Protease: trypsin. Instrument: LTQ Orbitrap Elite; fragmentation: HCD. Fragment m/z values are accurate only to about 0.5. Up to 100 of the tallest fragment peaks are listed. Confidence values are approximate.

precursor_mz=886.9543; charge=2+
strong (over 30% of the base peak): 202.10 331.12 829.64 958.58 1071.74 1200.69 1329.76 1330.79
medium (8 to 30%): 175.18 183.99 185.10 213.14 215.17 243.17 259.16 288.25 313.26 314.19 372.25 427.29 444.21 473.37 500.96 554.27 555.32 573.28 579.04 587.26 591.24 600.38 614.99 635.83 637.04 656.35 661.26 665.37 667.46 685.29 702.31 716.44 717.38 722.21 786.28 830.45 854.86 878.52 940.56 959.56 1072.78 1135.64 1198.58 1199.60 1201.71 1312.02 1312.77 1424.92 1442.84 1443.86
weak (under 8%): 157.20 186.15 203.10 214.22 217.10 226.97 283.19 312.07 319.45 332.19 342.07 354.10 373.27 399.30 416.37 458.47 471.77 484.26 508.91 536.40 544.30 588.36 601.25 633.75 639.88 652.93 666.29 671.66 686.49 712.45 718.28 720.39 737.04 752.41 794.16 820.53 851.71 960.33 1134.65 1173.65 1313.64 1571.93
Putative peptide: NSEIEEIELENGKLR
Match confidence: 99%
Calculated mass: 1771.8952 Da
Precursor mass error: -0.7 ppm
Share of listed intensity explained: 65%
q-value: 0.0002
Taxon: Ruminiclostridium cellulolyticum
Measured neutral mass: 1771.894 Da
Order not shown by the fragments: N1-S2
Peak assignments: 958.58 [y8], 1329.76 [y11], 1071.74 [y9], 202.10 [b2], 331.12 [b3], 1200.69 [y10], 1330.79 [y11 M+1], 829.64 [y7], 1201.71 [y10 M+1], 716.44 [y6], 959.56 [y8 M+1], 1442.84 [y12], 722.21 [y12(2+)], 444.21 [b4], 185.10 [b2-17], 702.31 [b6], 573.28 [b5], 1443.86 [y12 M+1], 314.19 [b3-17], 665.37 [y11(2+)], 313.26 [b3-18], 587.26 [y5], 1072.78 [y9 M+1], 427.29 [b4-17], 830.45 [y7 M+1], 288.25 [y2], 473.37 [y4], 685.29 [b6-17], 940.56 [y8-18], 555.32 [b5-18], 717.38 [y6 M+1], 175.18 [y1], 536.40 [y9(2+)], 416.37 [y3], 588.36 [y5 M+1], 157.20 [y1-18], 1571.93 [y13], 399.30 [y3-17]